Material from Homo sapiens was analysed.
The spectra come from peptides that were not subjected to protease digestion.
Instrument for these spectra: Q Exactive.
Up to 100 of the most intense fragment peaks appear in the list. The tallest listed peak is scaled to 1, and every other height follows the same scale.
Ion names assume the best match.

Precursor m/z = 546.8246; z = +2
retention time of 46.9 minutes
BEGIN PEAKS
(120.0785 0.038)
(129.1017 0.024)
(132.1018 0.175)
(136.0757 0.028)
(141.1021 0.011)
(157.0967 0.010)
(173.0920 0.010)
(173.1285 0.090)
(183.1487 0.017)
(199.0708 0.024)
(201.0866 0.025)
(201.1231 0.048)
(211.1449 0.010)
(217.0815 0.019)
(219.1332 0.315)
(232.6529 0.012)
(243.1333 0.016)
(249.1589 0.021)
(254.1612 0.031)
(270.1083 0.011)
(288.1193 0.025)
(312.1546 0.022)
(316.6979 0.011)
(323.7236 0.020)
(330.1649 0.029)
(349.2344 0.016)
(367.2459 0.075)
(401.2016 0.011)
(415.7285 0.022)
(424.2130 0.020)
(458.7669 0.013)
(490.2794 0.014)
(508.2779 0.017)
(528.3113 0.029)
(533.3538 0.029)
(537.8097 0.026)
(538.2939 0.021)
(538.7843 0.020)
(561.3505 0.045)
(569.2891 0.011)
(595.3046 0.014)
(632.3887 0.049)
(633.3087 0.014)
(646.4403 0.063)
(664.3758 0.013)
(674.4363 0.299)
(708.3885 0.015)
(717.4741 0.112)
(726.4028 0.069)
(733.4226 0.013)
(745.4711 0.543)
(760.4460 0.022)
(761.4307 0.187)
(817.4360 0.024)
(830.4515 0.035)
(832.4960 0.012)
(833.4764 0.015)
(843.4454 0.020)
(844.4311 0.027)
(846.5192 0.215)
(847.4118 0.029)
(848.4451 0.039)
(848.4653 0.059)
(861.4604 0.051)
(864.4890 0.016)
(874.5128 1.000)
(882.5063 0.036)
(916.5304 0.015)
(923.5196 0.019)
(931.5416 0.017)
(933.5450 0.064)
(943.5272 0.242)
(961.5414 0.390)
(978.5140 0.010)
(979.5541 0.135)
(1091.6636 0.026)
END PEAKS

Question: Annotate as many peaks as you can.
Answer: 132.1018 y1 | 219.1332 y2 | 726.4028 y7 | 882.5063 y8 | 979.5541 y9 | 490.2794 y9^2+ | 211.1449 b2 | 367.2459 b3 | 561.3505 b5 | 674.4363 b6 | 745.4711 b7 | 874.5128 b8 | 961.5414 b9 | 201.1231 y2-H2O | 330.1649 y3-H2O | 401.2016 y4-H2O | 708.3885 y7-H2O | 864.4890 y8-H2O | 349.2344 b3-H2O | 943.5272 b9-H2O | 183.1487 a2 | 533.3538 a5 | 646.4403 a6 | 717.4741 a7 | 846.5192 a8 | 933.5450 a9 | 537.8097 precursor-H2O^2+ | 173.0920 internal AE-CO | 199.0708 internal ES-H2O | 201.0866 internal AE | 217.0815 internal ES | 254.1612 internal PR | 270.1083 internal AES-H2O | 288.1193 internal AES | 508.2779 internal PPLAE | 595.3046 internal PPLAES | 632.3887 internal PRPPLA

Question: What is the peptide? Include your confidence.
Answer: LPRPPLAESI 99%

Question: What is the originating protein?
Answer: DNA polymerase epsilon subunit 2 (POLE2, P56282), residues 376 to 385.